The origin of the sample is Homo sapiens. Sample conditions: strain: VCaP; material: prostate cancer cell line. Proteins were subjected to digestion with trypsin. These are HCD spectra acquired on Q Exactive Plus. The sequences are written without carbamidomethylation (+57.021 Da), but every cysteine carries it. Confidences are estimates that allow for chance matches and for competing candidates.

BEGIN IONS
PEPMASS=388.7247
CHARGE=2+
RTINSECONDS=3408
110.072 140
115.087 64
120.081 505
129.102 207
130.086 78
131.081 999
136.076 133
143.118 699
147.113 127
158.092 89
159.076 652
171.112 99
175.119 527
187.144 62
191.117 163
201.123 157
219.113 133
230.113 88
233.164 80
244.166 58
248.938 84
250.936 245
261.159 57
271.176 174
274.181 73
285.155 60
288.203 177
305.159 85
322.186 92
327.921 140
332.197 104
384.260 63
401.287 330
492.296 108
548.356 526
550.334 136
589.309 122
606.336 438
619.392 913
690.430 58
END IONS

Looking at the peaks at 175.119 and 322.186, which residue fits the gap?
gap=147.067; residue=phenylalanine (F); residue mass=147.068

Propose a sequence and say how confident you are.
GINGLFR - highly likely

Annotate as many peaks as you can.
120.081 [immonium F]; 143.118 [a2]; 158.092 [y1-NH3]; 171.112 [b2]; 175.119 [y1]; 285.155 [b3]; 305.159 [y2-NH3]; 322.186 [y2]; 492.296 [y4]; 589.309 [y5-NH3]; 606.336 [y5]

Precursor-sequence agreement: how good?
The error is +1.0 ppm, given a calculated m/z of 388.7243.

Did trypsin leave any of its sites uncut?
No missed sites.

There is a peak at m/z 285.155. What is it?
m/z 285.155 is due to b3, that is, the first 3 residues (GIN), charge 1+.